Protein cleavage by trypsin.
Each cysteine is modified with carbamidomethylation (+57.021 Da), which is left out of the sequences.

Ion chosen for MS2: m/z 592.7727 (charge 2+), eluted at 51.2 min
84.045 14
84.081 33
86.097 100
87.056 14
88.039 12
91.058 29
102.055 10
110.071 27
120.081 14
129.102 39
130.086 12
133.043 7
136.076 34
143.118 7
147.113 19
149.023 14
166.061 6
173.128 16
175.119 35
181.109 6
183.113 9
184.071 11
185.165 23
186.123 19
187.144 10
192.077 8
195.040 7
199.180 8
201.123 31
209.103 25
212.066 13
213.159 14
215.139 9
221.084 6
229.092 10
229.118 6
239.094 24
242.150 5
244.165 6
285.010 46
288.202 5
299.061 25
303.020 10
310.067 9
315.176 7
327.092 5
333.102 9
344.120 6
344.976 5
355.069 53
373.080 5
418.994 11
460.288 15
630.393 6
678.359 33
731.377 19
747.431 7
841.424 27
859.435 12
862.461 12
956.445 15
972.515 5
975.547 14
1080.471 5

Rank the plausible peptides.
  NNDYSMATIR - firm, 99%

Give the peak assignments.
{"175.119": "y1", "288.202": "y2", "460.288": "y4", "678.359": "y6", "841.424": "y7", "956.445": "y8", "229.092": "b2", "344.120": "b3", "212.066": "b2-17", "327.092": "b3-17", "87.056": "a1", "86.097": "imm(L/I)", "88.039": "imm(D)", "136.076": "imm(Y)"}

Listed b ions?
b2 and b3.